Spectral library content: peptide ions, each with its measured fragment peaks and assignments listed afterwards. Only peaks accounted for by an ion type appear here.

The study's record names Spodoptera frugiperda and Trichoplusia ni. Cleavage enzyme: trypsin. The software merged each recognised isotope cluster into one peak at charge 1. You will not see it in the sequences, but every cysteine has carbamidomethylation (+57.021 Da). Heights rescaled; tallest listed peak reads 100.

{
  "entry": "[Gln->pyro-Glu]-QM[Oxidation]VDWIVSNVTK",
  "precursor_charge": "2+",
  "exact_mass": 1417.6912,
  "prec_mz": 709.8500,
  "mz_array": [129.102,130.087,147.113,159.092,195.075,248.161,259.075,347.229,358.142,400.221,473.169,548.304,595.254,647.373,659.251,760.450],
  "intensity_array": [59,34,61,32,24,28,100,16,20,10,57,44,10,40,16,44],
  "ion": ["y1-H2O","y1-NH3","y1","immonium W","b2-CH4SO","y2","b2","y3","b3","internal-VSNV","b4","y5","b5-CH4SO","y6","b5","y7"]
}
Posterior probability: 99%

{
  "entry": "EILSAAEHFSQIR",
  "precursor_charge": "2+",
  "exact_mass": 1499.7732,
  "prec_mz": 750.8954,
  "mz_array": [110.072,120.081,159.077,173.129,175.119,183.113,199.181,201.123,215.139,225.123,227.176,243.134,267.110,288.203,338.209,356.218,425.239,503.294,650.363,787.421,916.463,987.501,1058.538,1145.571,1240.645,1258.655],
  "intensity_array": [29,15,5,8,33,19,11,35,100,13,6,56,6,8,8,5,8,22,33,70,33,63,47,97,5,55],
  "ion": ["immonium H","immonium F","internal-SA","internal-LS-CO","y1","internal-LS-H2O","internal-IL-CO","internal-LS","a2","b2-H2O","internal-IL","b2","internal-EH","y2","b3-H2O","b3","b4-H2O","y4","y5","y6","y7","y8","y9","y10","y11-H2O","y11"]
}
Posterior probability: 99%

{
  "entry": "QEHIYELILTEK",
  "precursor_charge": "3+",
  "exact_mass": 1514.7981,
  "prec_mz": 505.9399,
  "mz_array": [110.072,129.102,130.086,136.076,147.113,187.144,197.129,199.181,203.103,215.139,223.156,227.175,231.097,243.133,251.150,258.145,276.156,293.112,359.193,377.158,377.205,378.143,395.167,472.278,490.292,491.228,508.251,603.372,654.288,671.313,716.458,782.343,783.330,800.356,896.416],
  "intensity_array": [53,50,39,100,63,6,26,27,7,19,7,17,8,6,9,35,28,6,6,18,52,47,29,15,51,36,17,29,19,8,10,9,31,22,9],
  "ion": ["immonium H","y1-H2O","y1-NH3","immonium Y","y1","internal-LT-CO","internal-LT-H2O","internal-LI-CO","internal-TE-CO","internal-LT","internal-HI-CO","internal-LI","internal-TE","internal-EL","internal-HI","y2-H2O","y2","internal-YE","y3-H2O","b3-H2O","y3","b3-NH3","b3","y4-H2O","y4","b4-NH3","b4","y5","b5-NH3","b5","y6","b6-H2O","b6-NH3","b6","b7-NH3"]
}
Posterior probability: 99%

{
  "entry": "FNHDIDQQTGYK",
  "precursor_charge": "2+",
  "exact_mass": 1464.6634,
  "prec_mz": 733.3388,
  "mz_array": [110.072,120.081,129.102,130.086,136.076,147.113,244.092,245.092,252.110,253.093,262.119,310.176,367.139,367.200,381.170,382.150,399.178,468.246,481.204,497.177,514.205,579.280,596.307,610.261,627.290,706.360,707.344,724.367,724.829,742.313,839.388,870.379,952.474,1067.501,1186.547,1204.559,1301.585,1318.606],
  "intensity_array": [100,33,46,26,45,47,5,10,15,40,7,22,6,28,13,16,16,31,11,19,23,8,8,8,8,5,15,12,8,9,26,6,33,51,9,63,5,6],
  "ion": ["immonium H","immonium F","y1-H2O","y1-NH3","immonium Y","y1","internal-DQ","b2-NH3","internal-NH","internal-HD","b2","y2","internal-NHD","y3","b3-H2O","b3-NH3","b3","y4","internal-HDID","b4-NH3","b4","y5-NH3","y5","b5-NH3","b5","y6-H2O","y6-NH3","y6","prec-NH3²⁺","b6","y7","b7","y8","y9","y10-H2O","y10","y11-NH3","y11"]
}
Posterior probability: 99%